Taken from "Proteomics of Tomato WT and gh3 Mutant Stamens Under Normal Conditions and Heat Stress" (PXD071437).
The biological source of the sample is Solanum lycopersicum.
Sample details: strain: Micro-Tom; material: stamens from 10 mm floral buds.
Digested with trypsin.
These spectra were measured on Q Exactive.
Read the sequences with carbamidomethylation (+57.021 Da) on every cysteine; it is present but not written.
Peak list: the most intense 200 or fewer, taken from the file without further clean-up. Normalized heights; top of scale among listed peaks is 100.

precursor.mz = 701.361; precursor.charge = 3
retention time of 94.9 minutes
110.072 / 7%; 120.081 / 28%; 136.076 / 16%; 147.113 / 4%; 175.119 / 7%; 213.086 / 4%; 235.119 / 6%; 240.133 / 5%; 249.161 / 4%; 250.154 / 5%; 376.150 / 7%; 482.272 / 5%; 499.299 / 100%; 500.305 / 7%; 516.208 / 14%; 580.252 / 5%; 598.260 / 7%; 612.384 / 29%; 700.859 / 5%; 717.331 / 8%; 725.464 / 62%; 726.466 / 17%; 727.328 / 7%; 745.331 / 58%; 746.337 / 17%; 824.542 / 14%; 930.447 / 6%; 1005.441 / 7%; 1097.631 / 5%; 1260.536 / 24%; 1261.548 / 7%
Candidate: HPDTFFPYDGTVLIPGIGR
Certainty: near certain
Modifications: none | Molecular formula: C99H144N24O27 | Monoisotopic mass: 2101.0633 Da | Bond coverage: 9 of 18 | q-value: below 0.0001 | Protein match: Cell wall protein (A0A3Q7HEZ4) | Position in protein: 16-34 | Organism: Solanum lycopersicum | Observed mass: 2101.061 Da | Order not shown by the fragments: H1-P2, D3-F5, P7-Y8, D9-T11, P15-G18
Assigned peaks: y5 = 499.299 | y7 = 725.464 | b6 = 745.331 | y6 = 612.384 | imm F = 120.081 | b11-H2O = 1260.536 | y7 M+1 = 726.466 | b6 M+1 = 746.337 | imm Y = 136.076 | y8 = 824.542 | a6 = 717.331 | b6-H2O = 727.328 | y5 M+1 = 500.305 | imm H = 110.072 | int(PYD) = 376.150 | b5 = 598.260 | b8 = 1005.441 | b11-H2O M+1 = 1261.548 | y1 = 175.119 | b2 = 235.119 | b5-H2O = 580.252 | y5-NH3 = 482.272 | y11 = 1097.631 | y5++ = 250.154 | int(PD) = 213.086